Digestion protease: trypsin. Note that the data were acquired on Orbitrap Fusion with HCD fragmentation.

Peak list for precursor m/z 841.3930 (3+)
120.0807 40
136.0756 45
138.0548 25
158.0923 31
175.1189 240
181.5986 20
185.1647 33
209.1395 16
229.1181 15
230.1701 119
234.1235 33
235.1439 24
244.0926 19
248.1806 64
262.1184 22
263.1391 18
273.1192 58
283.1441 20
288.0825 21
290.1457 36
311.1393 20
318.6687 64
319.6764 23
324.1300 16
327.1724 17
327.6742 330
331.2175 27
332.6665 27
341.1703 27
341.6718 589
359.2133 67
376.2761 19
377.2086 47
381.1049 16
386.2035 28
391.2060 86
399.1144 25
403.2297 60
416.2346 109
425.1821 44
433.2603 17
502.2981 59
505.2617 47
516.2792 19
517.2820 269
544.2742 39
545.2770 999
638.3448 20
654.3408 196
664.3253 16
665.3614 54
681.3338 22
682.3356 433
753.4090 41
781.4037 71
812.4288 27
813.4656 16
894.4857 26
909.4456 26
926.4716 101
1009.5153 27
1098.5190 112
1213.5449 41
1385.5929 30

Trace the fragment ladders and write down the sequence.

The neutral mass calculated from the precursor m/z 841.3930 and charge 3+ is 2521.157 Da.

y-ion series, C-terminus onward, starting at 19.018 (water plus a proton):
y1 175.1189: +156.1011 = R
y2 290.1457: +115.0268 = D
y3 403.2297: +113.0840 = L/I
y4 502.2981: +99.0684 = V
y5 665.3614: +163.0633 = Y
y6 812.4288: +147.0674 = F
y7 926.4716: +114.0428 = N
y9 1098.5190: +172.0474 = a gap that fits D + G (order open)
y10 1213.5449: +115.0259 = D
y12 1385.5929: +172.0480 = a gap that fits D + G (order open)
Spacing between the final y ion and MH+: 1136.57 = a stretch of undetermined residues

Reading from the N-terminal end, the b series starts at a proton (1.007):
b1 359.2133: +358.2060 = E with the terminal +229.16
b2 416.2346: +57.0213 = G
b3 545.2770: +129.0424 = E
b4 682.3356: +137.0586 = H
b5 781.4037: +99.0681 = V
b6 894.4857: +113.0820 = L/I
b7 1009.5153: +115.0296 = D

The complement of y 1385.5929 lies 128.06 from b 1009.5153: Q

Reading, N- to C-terminus: (tmt)-EGEHVLDQ<gap 172.0480>D<gap 172.0474>NFYVLDR (unresolved stretches are given as masses). Read L as L or I.

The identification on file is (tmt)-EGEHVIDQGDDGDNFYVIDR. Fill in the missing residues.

172.0480: GD, 172.048 by calculation
172.0474: GD, 172.048 by calculation
Total: 2521.156 Da calculated, 2521.157 Da from the precursor.

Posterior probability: 0.99
Fragment ions: 120.08 imm(F) | 136.08 imm(Y) | 158.09 y1-NH3+ | 175.12 y1+ | 229.12 internal ID | 230.17 cleaved tag | 234.12 internal NF-CO | 235.14 internal YV-CO | 244.09 internal DQ | 262.12 internal NF | 263.14 internal YV | 273.12 y2-NH3+ | 283.14 internal FY-CO | 288.08 internal GDD | 290.15 y2+ | 311.14 internal FY | 324.13 internal GEH | 331.22 a1+ | 332.67 b4-H2O++ | 341.67 b4++ | 359.21 b1+ | 386.20 y3-NH3+ | 391.21 b5++ | 403.23 y3+ | 416.23 b2+ | 425.18 internal NFY | 502.30 y4+ | 505.26 b7++ | 517.28 a3+ | 545.28 b3+ | 654.34 a4+ | 664.33 b4-H2O+ | 665.36 y5+ | 682.34 b4+ | 753.41 a5+ | 781.40 b5+ | 812.43 y6+ | 894.49 b6+ | 909.45 y7-NH3+ | 926.47 y7+ | 1009.52 b7+ | 1098.52 y9+ | 1213.54 y10+ | 1385.59 y12+